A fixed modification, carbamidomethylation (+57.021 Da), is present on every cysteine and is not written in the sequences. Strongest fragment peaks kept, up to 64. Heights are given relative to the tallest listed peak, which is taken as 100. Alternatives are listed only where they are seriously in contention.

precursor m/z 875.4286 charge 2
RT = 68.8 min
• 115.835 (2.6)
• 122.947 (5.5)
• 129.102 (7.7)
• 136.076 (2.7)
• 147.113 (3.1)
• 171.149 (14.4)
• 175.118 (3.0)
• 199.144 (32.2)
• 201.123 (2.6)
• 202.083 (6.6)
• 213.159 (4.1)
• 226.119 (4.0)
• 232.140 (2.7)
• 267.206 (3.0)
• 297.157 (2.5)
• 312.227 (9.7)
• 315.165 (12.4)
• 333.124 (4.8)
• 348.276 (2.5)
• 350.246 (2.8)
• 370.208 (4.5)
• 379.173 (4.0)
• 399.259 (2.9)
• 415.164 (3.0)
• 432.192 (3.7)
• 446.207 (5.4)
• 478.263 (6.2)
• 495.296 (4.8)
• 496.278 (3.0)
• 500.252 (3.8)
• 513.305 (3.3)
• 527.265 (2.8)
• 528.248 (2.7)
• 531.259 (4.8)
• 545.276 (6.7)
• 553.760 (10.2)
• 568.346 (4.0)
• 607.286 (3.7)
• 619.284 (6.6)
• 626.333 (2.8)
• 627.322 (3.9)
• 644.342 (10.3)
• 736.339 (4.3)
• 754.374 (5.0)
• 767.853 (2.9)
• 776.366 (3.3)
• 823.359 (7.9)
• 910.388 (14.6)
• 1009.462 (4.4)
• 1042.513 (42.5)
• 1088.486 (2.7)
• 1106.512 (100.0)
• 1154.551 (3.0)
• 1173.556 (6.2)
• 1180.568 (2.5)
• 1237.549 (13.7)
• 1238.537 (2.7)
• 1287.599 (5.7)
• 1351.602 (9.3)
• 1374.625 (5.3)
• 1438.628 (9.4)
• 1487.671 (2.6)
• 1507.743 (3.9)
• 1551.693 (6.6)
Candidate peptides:
  VVLSNMPVSSEEVM[Oxidation]GR [secure, 99%]
Monoisotopic mass: 1748.8437 Da | Explained intensity: 80% | Backbone bonds with an ion: 13 of 15 | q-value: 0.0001 | Organism: Marchantia polymorpha | Observed mass: 1748.843 Da | Order not shown by the fragments: E12-V13
Peak labels:
175.118 y1
232.140 y2
379.173 y3
607.286 y5
736.339 y6
823.359 y7
910.388 y8
1009.462 y9
1106.512 y10
553.760 y10^2
1237.549 y11
619.284 y11^2
1351.602 y12
1438.628 y13
1551.693 y14
776.366 y14^2
199.144 b2
312.227 b3
399.259 b4
513.305 b5
644.342 b6
1042.513 y10-64
1088.486 y10-18
1173.556 y11-64
1287.599 y12-64
1374.625 y13-64
767.853 y14-17^2
495.296 b5-18
496.278 b5-17
626.333 b6-18
627.322 b6-17
171.149 a2
201.123 internal-LS
202.083 internal-SN
213.159 internal-VL
297.157 internal-LSN-18
315.165 internal-LSN
333.124 internal-SNM
446.207 internal-LSNM

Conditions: In terms of species, the sample is from Marchantia polymorpha. Recorded for this sample: run type: fraction series; material: thallus with rhizoids; pooled conditions: Tak-1, Tak-2, Mpfer-1, Mpmri-1; extract: strong cation exchange fractionation; fraction: SCX fraction 6. The peptides come from proteins digested with trypsin. Instrument: Q Exactive Plus, HCD.